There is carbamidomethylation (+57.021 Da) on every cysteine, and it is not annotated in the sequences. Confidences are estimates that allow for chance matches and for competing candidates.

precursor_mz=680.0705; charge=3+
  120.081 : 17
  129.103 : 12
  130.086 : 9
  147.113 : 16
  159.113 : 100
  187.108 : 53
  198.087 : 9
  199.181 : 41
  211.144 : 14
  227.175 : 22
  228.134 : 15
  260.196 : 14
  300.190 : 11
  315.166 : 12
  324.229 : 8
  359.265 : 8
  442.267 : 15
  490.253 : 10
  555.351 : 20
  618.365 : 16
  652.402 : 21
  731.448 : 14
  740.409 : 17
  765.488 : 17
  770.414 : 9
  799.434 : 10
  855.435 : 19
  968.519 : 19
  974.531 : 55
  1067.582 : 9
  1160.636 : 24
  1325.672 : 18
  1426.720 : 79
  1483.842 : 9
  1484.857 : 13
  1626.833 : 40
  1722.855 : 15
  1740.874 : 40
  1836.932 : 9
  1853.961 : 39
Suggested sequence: LLGSALPLLSVDQLQMVLK
Match confidence: 99%
Formula: C93H164N22O26S | Theoretical neutral mass: 2037.1908 Da | Cleavages seen: 12 of 18 | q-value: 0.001 | Order taken from the database: G3-A5, S10-V11, D12-Q13, Q15-M16
Peak labels:
ion	m/z
y1 +K	147.113
y2 +L	260.196
y3 +V	359.265
y5 +QM	618.365
y6 +L	731.448
y8 +DQ	974.531
y10 +SV	1160.636
b2 +LL	227.175
b5 +GSA	442.267
b6 +L	555.351
b7 +P	652.402
b8 +L	765.488
y1-H2O	129.103
y1-NH3	130.086
a2	199.181
internal LSV	300.190
internal LPL	324.229

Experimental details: The sample originates from Gallus gallus. Conditions of this sample: material: mitotic chromosome scaffold; silac mix: SMC2 on versus SMC2 off. Proteins were digested with trypsin. The mass spectrometer used for acquisition was LTQ Orbitrap Velos.